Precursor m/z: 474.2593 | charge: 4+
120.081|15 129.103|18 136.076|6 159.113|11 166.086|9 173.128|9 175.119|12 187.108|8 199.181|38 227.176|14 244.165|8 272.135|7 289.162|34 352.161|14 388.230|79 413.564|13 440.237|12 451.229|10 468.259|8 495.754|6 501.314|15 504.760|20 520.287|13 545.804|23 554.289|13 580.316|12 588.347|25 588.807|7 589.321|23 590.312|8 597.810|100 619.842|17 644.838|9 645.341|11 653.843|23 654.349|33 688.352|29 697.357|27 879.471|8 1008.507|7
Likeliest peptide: VDHVLERLQSESLVNR
Assignment confidence: 0.99
Mods: none | Molecular formula: C80H136N26O27 | Theoretical neutral mass: 1893.0068 Da | Precursor error: +0.7 ppm | Intensity explained: 52% | Residues the ladder does not order: V1-H3, L5-Q9
Peak identities: 175.119 y1; 187.108 a2; 272.135 y2-NH3; 289.162 y2; 352.161 b3; 388.230 y3; 451.229 b4; 501.314 y4; 545.804 b9++; 580.316 b10-H2O++; 588.347 y5; 589.321 b10++; 644.838 b11-H2O++; 645.341 b11-H2O++ isotope; 653.843 b11++; 654.349 b11++ isotope; 688.352 b12-H2O++; 697.357 b12++

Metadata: Recorded for this sample: run type: standard. Fragmentation technique: HCD. Source: synthetic peptides.